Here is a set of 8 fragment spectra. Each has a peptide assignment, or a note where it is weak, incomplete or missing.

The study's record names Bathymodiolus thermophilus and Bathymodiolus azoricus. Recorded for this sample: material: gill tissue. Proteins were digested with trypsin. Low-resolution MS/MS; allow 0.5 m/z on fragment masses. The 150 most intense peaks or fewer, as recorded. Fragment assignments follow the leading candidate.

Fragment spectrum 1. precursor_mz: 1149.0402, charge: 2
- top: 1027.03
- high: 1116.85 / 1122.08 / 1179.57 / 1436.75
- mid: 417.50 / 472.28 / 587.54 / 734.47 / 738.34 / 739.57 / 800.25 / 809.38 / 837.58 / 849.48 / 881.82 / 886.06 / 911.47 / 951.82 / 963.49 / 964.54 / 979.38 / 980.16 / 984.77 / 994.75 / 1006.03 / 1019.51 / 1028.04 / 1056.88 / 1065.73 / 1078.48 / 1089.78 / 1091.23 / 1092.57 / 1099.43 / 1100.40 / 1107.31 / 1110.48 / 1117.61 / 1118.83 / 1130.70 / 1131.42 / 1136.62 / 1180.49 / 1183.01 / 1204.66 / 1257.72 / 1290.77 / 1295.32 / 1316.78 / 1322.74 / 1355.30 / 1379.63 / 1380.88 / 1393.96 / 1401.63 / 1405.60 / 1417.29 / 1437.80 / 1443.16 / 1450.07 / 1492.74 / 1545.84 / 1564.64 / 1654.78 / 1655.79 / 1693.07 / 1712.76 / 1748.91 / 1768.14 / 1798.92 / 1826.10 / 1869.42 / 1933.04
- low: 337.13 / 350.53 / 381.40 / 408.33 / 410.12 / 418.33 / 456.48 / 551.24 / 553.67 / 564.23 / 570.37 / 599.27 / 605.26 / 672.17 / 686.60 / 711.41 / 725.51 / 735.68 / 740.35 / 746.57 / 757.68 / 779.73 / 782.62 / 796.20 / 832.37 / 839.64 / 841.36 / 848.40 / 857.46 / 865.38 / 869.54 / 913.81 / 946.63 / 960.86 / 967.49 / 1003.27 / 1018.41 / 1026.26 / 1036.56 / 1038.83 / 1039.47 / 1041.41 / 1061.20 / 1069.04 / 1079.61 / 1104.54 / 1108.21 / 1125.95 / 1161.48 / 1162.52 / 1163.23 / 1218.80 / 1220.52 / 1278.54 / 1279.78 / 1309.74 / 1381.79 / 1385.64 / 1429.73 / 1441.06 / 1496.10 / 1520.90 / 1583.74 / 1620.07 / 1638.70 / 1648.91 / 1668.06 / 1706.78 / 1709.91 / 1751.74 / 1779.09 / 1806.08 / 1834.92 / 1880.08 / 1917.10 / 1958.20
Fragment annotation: 734.47: y6, 849.48: y7 +D, 963.49: y8 +N, 1078.48: y9 +D, 1179.57: y10 +T, 1379.63: y12 +TV, 1436.75: y13 +G, 1583.74: y14 +M(+15.99), 1654.78: y15 +A, 1027.03: y19^2, 1018.41: b10, 1117.61: b11 +V, 1709.91: b16, 570.37: y5-NH3, 1161.48: y10-H2O, 1162.52: y10-NH3, 410.12: b4-H2O, 1429.73: b14-H2O, 964.54: y8 13C, 1079.61: y9 13C, 1180.49: y10 13C, 1437.80: y13 13C, 1655.79: y15 13C
First choice: GWPSTLAM(+15.99)GTVTDNDFGLNQR via the M+1 peak
Reliability: 99%

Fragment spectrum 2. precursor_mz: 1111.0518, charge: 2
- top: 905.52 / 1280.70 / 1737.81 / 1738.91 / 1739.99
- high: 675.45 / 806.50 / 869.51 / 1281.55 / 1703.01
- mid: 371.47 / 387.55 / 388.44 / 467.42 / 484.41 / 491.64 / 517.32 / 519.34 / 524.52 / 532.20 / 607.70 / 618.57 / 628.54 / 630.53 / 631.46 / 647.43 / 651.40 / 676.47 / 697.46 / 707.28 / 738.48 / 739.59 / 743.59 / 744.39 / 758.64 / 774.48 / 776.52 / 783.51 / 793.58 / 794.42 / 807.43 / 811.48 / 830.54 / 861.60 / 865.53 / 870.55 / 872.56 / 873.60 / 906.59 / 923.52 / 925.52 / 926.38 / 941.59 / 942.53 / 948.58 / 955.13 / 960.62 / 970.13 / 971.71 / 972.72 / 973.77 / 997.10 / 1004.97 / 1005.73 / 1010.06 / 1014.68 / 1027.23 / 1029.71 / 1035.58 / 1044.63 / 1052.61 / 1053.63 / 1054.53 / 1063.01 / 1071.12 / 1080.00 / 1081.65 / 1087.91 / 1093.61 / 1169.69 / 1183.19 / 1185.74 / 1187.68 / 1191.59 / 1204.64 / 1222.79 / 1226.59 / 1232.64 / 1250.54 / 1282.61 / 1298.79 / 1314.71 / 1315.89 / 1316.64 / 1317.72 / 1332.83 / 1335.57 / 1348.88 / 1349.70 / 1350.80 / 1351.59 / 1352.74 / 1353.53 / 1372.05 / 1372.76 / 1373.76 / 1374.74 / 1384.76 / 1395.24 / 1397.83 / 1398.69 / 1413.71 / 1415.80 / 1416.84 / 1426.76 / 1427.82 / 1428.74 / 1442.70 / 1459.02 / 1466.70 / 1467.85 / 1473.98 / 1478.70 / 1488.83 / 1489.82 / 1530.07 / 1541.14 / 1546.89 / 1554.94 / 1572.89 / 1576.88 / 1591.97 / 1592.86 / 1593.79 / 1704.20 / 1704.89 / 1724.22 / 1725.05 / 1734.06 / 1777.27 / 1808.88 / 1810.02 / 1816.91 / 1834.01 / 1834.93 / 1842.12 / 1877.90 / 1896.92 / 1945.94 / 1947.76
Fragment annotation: 388.44: y3 +NVR, 517.32: y4 +E, 630.53: y5 +L, 743.59: y6 +I, 872.56: y7 +E, 971.71: y8 +V, 1187.68: y10 +SQ(+0.98), 1316.64: y11 +E, 1373.76: y12 +G, 1488.83: y13 +D, 905.52: b9, 1250.54: b12 +ESQ(+0.98), 1478.70: b14 +VE, 1591.97: b15 +I, 1704.89: b16 +L, 1834.01: b17 +E, 1169.69: y10-H2O, 628.54: b6-H2O, 830.54: b8-H2O, 1232.64: b12-H2O, 1816.91: b17-NH3, 906.59: b9 13C, 1317.72: y11 13C, 1374.74: y12 13C, 1489.82: y13 13C, 1834.93: b17 13C
First choice: ALVSQFSDGESQ(+0.98)VEILENVR
Reliability: 90%

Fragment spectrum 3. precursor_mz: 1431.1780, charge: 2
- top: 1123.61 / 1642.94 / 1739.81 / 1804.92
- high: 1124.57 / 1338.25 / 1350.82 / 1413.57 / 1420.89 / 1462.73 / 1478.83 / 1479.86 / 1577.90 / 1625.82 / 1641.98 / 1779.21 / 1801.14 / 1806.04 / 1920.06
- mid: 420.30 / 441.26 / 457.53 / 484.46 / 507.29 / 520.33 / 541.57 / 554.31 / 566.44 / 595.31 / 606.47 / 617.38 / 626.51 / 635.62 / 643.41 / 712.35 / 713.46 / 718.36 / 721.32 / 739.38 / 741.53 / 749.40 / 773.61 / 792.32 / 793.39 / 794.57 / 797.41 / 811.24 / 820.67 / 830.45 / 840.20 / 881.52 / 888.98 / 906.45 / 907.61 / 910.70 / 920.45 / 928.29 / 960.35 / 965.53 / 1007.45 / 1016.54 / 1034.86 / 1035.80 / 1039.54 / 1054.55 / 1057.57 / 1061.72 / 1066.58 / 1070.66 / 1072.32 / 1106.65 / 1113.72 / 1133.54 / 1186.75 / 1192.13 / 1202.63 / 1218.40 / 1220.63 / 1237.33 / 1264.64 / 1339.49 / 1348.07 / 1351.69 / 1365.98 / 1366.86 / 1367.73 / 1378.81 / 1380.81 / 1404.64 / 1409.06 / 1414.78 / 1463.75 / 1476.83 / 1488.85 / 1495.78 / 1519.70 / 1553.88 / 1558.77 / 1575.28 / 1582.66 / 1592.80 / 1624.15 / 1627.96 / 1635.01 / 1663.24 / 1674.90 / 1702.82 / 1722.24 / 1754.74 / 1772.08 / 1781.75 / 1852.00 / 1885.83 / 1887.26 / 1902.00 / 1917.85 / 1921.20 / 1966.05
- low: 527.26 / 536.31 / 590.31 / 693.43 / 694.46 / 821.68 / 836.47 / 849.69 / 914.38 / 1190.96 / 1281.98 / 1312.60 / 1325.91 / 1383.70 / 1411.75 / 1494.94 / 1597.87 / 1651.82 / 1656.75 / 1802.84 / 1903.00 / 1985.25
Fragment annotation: 749.40: y6, 965.53: y8 +SE, 1066.58: y9 +T, 1123.61: y10 +G, 1350.82: y12 +NI, 1478.83: y13 +Q, 1641.98: y14 +Y, 1804.92: y15 +Y, 1920.06: y16 +D, 1338.25: y24^2, 643.41: b7, 1220.63: b12, 1383.70: b13 +Y, 1625.82: b15 +QN, 1106.65: y10-NH3, 1902.00: y16-H2O, 441.26: b5-NH3, 554.31: b6-H2O, 712.35: b8-H2O, 713.46: b8-NH3, 1039.54: b11-H2O, 1202.63: b12-H2O, 1966.05: b19-H2O, 1597.87: a15, 1124.57: y10 13C, 1351.69: y12 13C, 1479.86: y13 13C, 1806.04: y15 13C, 1921.20: y16 13C
First choice: SVN(+0.98)GVNASVLDYYQNIGTSENPVYEK
Reliability: 95%

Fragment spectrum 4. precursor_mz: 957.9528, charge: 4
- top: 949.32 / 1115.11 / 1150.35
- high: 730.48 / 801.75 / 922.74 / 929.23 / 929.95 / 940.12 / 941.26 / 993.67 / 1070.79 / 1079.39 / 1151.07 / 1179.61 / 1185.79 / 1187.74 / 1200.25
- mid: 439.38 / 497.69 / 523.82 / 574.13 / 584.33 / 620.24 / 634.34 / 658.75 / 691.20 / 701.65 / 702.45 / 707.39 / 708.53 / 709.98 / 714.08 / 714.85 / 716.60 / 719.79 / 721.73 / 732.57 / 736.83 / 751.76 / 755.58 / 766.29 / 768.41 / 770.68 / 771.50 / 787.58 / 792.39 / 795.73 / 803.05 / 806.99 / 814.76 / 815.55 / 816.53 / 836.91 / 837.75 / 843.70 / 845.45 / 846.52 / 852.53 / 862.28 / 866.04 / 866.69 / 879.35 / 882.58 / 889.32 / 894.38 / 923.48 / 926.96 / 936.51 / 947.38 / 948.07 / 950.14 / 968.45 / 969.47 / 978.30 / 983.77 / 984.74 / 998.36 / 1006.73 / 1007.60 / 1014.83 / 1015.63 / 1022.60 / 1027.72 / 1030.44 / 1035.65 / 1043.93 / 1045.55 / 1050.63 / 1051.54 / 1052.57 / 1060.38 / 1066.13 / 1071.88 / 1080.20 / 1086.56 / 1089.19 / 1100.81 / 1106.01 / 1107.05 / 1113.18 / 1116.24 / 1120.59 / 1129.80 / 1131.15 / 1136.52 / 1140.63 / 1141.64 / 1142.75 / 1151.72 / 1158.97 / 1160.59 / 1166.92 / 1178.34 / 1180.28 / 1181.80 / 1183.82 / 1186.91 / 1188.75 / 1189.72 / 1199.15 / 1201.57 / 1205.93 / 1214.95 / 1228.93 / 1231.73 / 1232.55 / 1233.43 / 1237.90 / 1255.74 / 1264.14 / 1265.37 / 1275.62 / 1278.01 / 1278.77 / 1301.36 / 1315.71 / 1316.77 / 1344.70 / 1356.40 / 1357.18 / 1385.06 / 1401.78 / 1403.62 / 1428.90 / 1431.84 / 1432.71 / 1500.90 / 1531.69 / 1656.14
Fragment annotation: 882.58: y8, 1045.55: y9 +Y, 1160.59: y10 +D, 730.48: y13^2 +GKN, 815.55: y15^2 +GI, 922.74: y17^2 +IT, 1079.39: y20^2 +QNA, 1150.35: y22^2 +AA, 1264.14: y24^2 +EV, 1357.18: y26^2 +DA, 889.32: b9, 1231.73: b12 +KVD, 716.60: b14^2 +AE, 836.91: b17^2 +VAA, 993.67: b20^2 +QNA, 1100.81: b22^2 +IT, 1185.79: b24^2 +GI, 929.23: b28^3, 1531.69: b30^2 +YD, 1179.61: b35^3, 634.34: y6-H2O
First choice: TDASTNANNKVDAEVAAQNAITGIGKNDYDN(+0.98)GTAEFK
Reliability: 80%
Other candidates: something else (prob. 20%)

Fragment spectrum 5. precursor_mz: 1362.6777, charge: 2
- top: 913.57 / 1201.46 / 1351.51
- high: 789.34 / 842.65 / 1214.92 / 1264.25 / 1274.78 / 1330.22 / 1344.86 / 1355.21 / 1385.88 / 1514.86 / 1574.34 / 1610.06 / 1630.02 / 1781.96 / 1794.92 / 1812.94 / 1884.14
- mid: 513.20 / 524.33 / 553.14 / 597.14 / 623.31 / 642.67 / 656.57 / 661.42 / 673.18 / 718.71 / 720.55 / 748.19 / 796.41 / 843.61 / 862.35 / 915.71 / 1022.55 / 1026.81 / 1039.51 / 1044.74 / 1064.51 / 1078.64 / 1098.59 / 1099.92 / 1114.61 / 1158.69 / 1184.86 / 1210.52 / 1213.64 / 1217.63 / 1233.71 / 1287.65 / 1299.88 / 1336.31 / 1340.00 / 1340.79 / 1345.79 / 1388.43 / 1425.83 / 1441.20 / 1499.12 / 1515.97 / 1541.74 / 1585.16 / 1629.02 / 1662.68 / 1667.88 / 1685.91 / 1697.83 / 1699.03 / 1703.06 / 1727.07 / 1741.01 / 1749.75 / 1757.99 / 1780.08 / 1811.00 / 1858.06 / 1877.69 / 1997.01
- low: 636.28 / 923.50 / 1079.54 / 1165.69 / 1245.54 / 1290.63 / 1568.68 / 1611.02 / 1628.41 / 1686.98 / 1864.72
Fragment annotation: 842.65: y8, 913.57: y9 +A, 1184.86: y12 +SAI, 1385.88: y14 +SN, 1514.86: y15 +E, 1629.02: y16 +N, 1685.91: y17 +G, 1858.06: y19 +TA, 1039.51: b10, 1210.52: b12 +GN, 1667.88: y17-H2O, 1022.55: b10-NH3, 1078.64: b11-H2O, 623.31: a6, 1079.54: b11-H2O 13C, 1515.97: y15 13C, 1686.98: y17 13C
First choice: TATITYTDTAGNESNSAIASLEVAAPR
Reliability: 90%

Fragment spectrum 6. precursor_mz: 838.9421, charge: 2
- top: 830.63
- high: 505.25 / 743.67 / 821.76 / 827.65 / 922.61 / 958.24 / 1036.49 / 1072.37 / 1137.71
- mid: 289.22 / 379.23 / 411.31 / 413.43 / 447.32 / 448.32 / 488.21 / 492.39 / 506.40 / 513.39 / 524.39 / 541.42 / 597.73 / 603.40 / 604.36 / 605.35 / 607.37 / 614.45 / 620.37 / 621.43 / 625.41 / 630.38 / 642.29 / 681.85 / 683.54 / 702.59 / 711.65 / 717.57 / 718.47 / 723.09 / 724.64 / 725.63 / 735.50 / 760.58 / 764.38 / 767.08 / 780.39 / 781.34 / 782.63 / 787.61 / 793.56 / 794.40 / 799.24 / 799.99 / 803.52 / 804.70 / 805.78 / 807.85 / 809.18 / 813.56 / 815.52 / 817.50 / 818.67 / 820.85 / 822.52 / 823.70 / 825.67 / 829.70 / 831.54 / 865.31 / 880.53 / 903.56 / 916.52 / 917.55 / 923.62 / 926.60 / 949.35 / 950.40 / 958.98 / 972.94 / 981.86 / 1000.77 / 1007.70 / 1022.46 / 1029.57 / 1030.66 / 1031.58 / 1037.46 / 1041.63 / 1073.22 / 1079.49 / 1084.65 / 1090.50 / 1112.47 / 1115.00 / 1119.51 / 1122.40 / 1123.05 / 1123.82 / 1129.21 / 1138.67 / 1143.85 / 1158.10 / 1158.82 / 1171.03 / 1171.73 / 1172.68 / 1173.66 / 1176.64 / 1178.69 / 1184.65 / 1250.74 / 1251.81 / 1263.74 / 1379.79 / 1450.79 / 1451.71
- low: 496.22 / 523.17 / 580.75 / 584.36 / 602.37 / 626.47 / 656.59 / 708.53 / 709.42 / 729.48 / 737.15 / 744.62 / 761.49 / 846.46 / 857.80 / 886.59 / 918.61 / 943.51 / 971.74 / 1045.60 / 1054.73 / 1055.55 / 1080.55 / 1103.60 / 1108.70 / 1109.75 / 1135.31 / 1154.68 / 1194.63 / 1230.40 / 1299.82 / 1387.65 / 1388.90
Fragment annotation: 289.22: y2 +NR, 505.25: y4 +TD, 604.36: y5 +V, 916.52: y8 +AQI, 1029.57: y9 +L, 1176.64: y10 +F, 1263.74: y11 +S, 1171.73: b11, 1387.65: b13 +TD, 488.21: y4-NH3, 630.38: b6-NH3, 1154.68: b11-NH3, 829.70: precursor-H2O^2, 506.40: y4 13C, 1030.66: y9 13C, 1172.68: b11 13C
First choice: LGNQSFLAQIVTDNR via the M+1 peak
Reliability: 99%

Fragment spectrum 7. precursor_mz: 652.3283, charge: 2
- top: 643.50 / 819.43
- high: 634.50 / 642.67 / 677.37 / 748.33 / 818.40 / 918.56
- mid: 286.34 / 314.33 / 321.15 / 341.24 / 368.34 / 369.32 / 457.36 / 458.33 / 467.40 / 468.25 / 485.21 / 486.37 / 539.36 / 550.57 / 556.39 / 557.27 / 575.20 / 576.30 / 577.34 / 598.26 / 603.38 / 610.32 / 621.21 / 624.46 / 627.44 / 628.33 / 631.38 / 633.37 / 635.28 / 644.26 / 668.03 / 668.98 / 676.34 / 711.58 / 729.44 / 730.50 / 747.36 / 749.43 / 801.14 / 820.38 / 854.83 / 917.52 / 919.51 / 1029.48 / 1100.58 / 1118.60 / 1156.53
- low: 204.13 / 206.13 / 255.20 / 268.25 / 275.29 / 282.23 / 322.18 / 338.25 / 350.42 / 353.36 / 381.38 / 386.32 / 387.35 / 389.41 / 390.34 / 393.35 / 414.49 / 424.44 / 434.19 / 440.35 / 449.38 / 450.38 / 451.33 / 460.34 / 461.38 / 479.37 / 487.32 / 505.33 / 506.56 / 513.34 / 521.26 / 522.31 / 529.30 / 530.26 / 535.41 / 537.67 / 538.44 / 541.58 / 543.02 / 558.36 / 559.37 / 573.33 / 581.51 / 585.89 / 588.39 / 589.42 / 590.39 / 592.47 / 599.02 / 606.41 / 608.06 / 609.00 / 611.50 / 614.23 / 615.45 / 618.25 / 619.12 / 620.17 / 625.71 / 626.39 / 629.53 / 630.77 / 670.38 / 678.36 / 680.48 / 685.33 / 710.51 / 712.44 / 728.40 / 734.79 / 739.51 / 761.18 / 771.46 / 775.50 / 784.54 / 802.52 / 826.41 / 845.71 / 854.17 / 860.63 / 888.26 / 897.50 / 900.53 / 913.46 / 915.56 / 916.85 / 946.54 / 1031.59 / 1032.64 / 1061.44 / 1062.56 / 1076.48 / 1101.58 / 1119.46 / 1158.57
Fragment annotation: 204.13: y2 +GK, 275.29: y3 +A, 576.30: y6 +DAN(+0.98), 677.37: y7 +T, 748.33: y8 +A, 819.43: y9 +A, 918.56: y10 +V, 1031.59: y11 +L, 1118.60: y12 +S, 386.32: b4, 485.21: b5 +V, 556.39: b6 +A, 627.44: b7 +A, 728.40: b8 +T, 1029.48: b11 +DAN(+0.98), 1100.58: b12 +A, 255.20: b3-H2O, 368.34: b4-H2O, 467.40: b5-H2O, 468.25: b5-NH3, 539.36: b6-NH3, 610.32: b7-NH3, 826.41: b9-NH3, 897.50: b10-NH3, 457.36: a5, 643.50: precursor-H2O^2, 577.34: y6 13C, 611.50: b7-NH3 13C, 678.36: y7 13C, 749.43: y8 13C, 820.38: y9 13C, 919.51: y10 13C, 1032.64: y11 13C, 1119.46: y12 13C
First choice: ANSLVAATDAN(+0.98)AGK
Reliability: 75%
Other candidates: something else (prob. 25%)

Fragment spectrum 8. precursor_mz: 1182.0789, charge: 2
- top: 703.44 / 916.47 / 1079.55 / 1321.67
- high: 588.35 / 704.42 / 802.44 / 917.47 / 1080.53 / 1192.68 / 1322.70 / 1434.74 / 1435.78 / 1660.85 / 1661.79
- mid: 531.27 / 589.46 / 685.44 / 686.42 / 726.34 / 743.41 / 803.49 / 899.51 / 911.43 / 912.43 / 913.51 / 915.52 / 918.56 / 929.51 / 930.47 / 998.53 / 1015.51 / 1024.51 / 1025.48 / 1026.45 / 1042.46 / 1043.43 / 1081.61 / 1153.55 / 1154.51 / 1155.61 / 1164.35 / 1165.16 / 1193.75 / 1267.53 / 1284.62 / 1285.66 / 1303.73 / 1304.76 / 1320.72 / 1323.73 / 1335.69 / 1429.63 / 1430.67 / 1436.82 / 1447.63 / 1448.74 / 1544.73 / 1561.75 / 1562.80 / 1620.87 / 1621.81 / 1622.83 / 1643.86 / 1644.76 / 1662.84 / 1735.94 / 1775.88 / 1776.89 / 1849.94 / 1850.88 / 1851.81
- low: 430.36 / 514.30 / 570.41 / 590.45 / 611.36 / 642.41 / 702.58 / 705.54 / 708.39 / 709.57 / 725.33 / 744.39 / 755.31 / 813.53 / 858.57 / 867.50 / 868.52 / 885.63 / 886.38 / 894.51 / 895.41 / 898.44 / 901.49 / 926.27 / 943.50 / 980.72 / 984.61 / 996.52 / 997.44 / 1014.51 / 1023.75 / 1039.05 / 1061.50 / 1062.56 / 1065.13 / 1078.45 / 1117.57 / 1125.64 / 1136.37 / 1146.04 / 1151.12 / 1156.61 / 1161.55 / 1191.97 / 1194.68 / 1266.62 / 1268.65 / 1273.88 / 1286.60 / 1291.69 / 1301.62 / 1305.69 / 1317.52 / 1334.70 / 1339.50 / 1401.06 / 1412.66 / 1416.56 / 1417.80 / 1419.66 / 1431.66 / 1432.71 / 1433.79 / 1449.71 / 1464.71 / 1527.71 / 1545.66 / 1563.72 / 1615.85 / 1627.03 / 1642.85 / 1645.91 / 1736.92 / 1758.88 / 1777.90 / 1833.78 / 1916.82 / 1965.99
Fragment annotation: 430.36: y4, 531.27: y5 +T, 588.35: y6 +G, 703.44: y7 +N(+0.98), 802.44: y8 +V, 916.47: y9 +N, 1079.55: y10 +Y, 1192.68: y11 +L, 1321.67: y12 +E, 1434.74: y13 +I, 1620.87: y14 +W, 1735.94: y15 +D, 1849.94: y16 +N, 743.41: b7, 929.51: b8 +W, 1042.46: b9 +I, 1284.62: b11 +EL, 1447.63: b12 +Y, 1561.75: b13 +N, 1660.85: b14 +V, 1775.88: b15 +N(+0.98), 570.41: y6-H2O, 685.44: y7-H2O, 898.44: y9-H2O, 899.51: y9-NH3, 1061.50: y10-H2O, 1303.73: y12-H2O, 611.36: b6-NH3, 725.33: b7-H2O, 726.34: b7-NH3, 911.43: b8-H2O, 912.43: b8-NH3, 1024.51: b9-H2O, 1025.48: b9-NH3, 1153.55: b10-H2O, 1154.51: b10-NH3, 1266.62: b11-H2O, 1267.53: b11-NH3, 1429.63: b12-H2O, 1430.67: b12-NH3, 1544.73: b13-NH3, 1642.85: b14-H2O, 1758.88: b15-NH3, 1916.82: b17-NH3, 901.49: a8, 1014.51: a9, 1419.66: a12, 589.46: y6 13C, 704.42: y7 13C, 744.39: b7 13C, 803.49: y8 13C, 913.51: b8-NH3 13C, 917.47: y9 13C, 1026.45: b9-NH3 13C, 1043.43: b9 13C, 1080.53: y10 13C, 1155.61: b10-NH3 13C, 1193.75: y11 13C, 1268.65: b11-NH3 13C, 1304.76: y12-H2O 13C, 1322.70: y12 13C, 1431.66: b12-NH3 13C, 1435.78: y13 13C, 1448.74: b12 13C, 1545.66: b13-NH3 13C, 1562.80: b13 13C, 1621.81: y14 13C, 1661.79: b14 13C, 1736.92: y15 13C, 1776.89: b15 13C, 1850.88: y16 13C
First choice: IGVEDNDWIELYNVN(+0.98)GTIAAR
Reliability: 99%